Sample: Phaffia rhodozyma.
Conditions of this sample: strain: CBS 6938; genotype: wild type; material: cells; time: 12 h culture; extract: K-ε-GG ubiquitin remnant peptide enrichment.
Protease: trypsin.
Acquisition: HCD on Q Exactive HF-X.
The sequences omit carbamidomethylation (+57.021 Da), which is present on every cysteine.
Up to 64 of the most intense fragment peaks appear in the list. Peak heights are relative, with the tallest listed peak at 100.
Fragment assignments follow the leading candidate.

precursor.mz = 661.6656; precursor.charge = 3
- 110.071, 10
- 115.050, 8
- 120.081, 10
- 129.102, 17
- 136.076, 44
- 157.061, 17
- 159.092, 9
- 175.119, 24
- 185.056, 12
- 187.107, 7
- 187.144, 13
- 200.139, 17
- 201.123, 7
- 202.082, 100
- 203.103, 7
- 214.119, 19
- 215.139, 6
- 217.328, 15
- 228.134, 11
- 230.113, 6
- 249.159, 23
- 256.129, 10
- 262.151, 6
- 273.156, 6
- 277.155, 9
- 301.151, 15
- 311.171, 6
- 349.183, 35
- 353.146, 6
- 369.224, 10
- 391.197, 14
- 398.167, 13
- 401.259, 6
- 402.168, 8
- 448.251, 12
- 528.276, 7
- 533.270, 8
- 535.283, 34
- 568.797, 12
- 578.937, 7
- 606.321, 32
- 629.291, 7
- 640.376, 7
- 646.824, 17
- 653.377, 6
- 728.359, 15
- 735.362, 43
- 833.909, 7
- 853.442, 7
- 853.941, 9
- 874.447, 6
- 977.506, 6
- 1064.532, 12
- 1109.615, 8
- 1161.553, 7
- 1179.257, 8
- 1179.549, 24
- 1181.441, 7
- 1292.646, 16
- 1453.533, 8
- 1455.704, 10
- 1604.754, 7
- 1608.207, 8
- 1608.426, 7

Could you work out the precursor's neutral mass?
A neutral mass of 1981.975 Da follows from (m/z − 1.00728) × 3.

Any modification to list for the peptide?
Yes. Present: a diglycine remnant of ubiquitin on K10.

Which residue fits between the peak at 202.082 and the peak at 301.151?
The interval measures 99.069 and matches valine (V), residue mass 99.068.

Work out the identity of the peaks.
202.082 = b2, 136.076 = immonium Y, 735.362 = y7, 349.183 = y3, 535.283 = y5, 606.321 = y6, 1179.549 = y10, 175.119 = y1, 249.159 = int. LY-CO, 214.119 = int. NV, 200.139 = int. NL-CO, 646.824 = y11 2+, 1292.646 = y11, 301.151 = b3, 728.359 = y12 2+, 391.197 = int. NLY, 398.167 = b4-NH3, 185.056 = b2-NH3, 1064.532 = y9, 448.251 = y4, 228.134 = int. NL, 1455.704 = y12, 277.155 = int. LY, 528.276 = b5, 187.107 = int. SV, 1161.553 = y10-H2O, 977.506 = y8, 273.156 = a3, 262.151 = y2

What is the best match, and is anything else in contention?
SNVNLYLDSK(+114.04)EASVSSR
ID confidence: 99%